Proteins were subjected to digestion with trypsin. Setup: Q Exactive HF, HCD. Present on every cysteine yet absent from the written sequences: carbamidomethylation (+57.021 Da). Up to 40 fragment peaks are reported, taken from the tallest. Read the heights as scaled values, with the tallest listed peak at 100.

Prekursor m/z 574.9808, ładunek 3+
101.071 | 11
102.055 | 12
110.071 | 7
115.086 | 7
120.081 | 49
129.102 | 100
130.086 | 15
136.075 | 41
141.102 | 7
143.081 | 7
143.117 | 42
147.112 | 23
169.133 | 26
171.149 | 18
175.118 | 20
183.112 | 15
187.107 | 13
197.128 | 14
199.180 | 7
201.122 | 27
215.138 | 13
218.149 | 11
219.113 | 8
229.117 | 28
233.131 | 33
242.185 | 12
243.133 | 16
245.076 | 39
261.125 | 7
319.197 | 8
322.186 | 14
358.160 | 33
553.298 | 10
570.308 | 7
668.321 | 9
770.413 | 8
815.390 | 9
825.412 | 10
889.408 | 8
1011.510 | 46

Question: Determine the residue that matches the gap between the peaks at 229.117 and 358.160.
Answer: A difference of 129.043 is observed; it matches glutamate (E), residue mass 129.043.

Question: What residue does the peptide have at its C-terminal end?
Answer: K, that is, lysine.

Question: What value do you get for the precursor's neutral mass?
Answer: The neutral mass is 1721.921 Da, from (m/z − 1.00728) × 3.

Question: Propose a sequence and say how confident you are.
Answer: IDELIKPVFDAYTAK (99%)

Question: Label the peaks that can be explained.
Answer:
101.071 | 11 ?
102.055 | 12 immonium E
110.071 | 7 ?
115.086 | 7 ?
120.081 | 49 immonium F
129.102 | 100 y1-H2O
130.086 | 15 y1-NH3
136.075 | 41 immonium Y
141.102 | 7 ?
143.081 | 7 ?
143.117 | 42 ?
147.112 | 23 y1
169.133 | 26 ?
171.149 | 18 ?
175.118 | 20 ?
183.112 | 15 ?
187.107 | 13 ?
197.128 | 14 ?
199.180 | 7 ?
201.122 | 27 a2
215.138 | 13 ?
218.149 | 11 y2
219.113 | 8 ?
229.117 | 28 b2
233.131 | 33 ?
242.185 | 12 ?
243.133 | 16 ?
245.076 | 39 ?
261.125 | 7 ?
319.197 | 8 y3
322.186 | 14 ?
358.160 | 33 b3
553.298 | 10 y5
570.308 | 7 y10^2
668.321 | 9 y6
770.413 | 8 ?
815.390 | 9 y7
825.412 | 10 ?
889.408 | 8 ?
1011.510 | 46 y9